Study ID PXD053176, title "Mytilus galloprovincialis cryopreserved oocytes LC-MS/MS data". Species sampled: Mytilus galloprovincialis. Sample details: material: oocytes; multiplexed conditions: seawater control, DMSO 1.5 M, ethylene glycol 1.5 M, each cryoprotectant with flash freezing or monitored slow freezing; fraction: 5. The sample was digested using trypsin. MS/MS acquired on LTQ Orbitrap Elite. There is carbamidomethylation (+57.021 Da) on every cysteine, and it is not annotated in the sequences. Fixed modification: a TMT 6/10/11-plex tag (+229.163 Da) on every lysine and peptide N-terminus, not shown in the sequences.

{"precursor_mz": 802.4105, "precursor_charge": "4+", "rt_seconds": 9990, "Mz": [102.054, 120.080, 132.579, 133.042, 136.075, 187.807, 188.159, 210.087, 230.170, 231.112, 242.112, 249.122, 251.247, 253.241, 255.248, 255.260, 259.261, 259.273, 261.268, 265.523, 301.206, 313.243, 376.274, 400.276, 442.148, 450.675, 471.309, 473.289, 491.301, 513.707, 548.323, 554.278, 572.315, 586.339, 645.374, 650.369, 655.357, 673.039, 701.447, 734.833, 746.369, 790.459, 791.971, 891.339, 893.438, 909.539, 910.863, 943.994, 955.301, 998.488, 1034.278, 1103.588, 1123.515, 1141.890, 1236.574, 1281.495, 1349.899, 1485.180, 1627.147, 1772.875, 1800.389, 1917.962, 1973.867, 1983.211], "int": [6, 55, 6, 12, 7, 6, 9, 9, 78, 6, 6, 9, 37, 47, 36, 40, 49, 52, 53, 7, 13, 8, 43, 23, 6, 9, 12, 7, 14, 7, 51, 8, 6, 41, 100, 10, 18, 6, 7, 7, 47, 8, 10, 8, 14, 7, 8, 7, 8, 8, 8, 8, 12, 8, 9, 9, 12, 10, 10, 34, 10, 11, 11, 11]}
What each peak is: 645.37 (y4), 230.17 (whole tag), 120.08 (immonium F), 548.32 (y3), 746.37 (b5), 376.27 (y1), 586.34 (b4), 1772.88 (b11), 400.28 (b2), 491.30 (y2), 893.44 (b6), 301.21 (b1), 1123.52 (b8), 133.04 (immonium C(cam)), 471.31 (b3), 650.37 (EYK internal), 473.29 (y2-H2O), 136.08 (immonium Y), 102.05 (immonium E)
Top candidate: AVADCFTEYKELFEGAGTNPGDK, 99%
Modified residues: only the fixed ones
Formula: C134[13C]12H223N30[15N]3O45S
Calculated monoisotopic mass: 3205.6210 Da
Backbone bonds with an ion: 12 of 22
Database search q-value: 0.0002
Protein match: V-type proton ATPase subunit (MGAL_10B042945, A0A8B6G7D2)
Residues: 266-288
Species: Mytilus galloprovincialis
Residues whose order the peaks leave open: T7-E8, Y9-E11, L12-N19